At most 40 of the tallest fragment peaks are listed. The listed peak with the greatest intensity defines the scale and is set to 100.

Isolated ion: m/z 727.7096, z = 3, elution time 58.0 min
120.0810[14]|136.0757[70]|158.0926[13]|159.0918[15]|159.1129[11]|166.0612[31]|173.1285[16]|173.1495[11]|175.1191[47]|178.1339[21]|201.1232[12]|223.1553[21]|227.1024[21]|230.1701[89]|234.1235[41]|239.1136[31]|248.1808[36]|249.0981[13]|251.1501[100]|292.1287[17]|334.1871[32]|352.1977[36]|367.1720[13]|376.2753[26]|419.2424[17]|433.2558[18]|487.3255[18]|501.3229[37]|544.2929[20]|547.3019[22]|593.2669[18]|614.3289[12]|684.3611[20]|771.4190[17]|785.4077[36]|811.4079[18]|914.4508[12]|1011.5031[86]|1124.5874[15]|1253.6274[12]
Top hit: LHTVYQSVELPETHQMLR, 99%
Modifications: none
Elemental formula: C96H153N27O29S
Intensity explained: 64%
Protein match: Short-chain specific acyl-CoA dehydrogenase, mitochondrial (Acads, Q07417)
Protein positions: 25-42
Matched peaks:
  251.1501 b2
  1011.5031 y8
  136.0757 immonium Y
  175.1191 y1
  352.1977 b3
  785.4077 y6
  334.1871 b3-H2O
  239.1136 internal HT
  547.3019 y4
  223.1553 a2
  227.1024 internal PE
  684.3611 y5
  811.4079 b7-H2O
  433.2558 b4-H2O
  593.2669 internal PETHQ
  419.2424 y3
  292.1287 internal YQ
  173.1285 internal TV-CO
  1124.5874 y9
  367.1720 internal THQ
  158.0926 y1-NH3
  614.3289 b5
  914.4508 y7
  201.1232 internal TV
  1253.6274 y10

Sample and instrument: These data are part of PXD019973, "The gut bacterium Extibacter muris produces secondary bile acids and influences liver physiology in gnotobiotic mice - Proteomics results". Sample from Mus musculus. Experimental condition: material: liver. Enzyme used for proteolysis: trypsin. Source instrument: Q Exactive HF.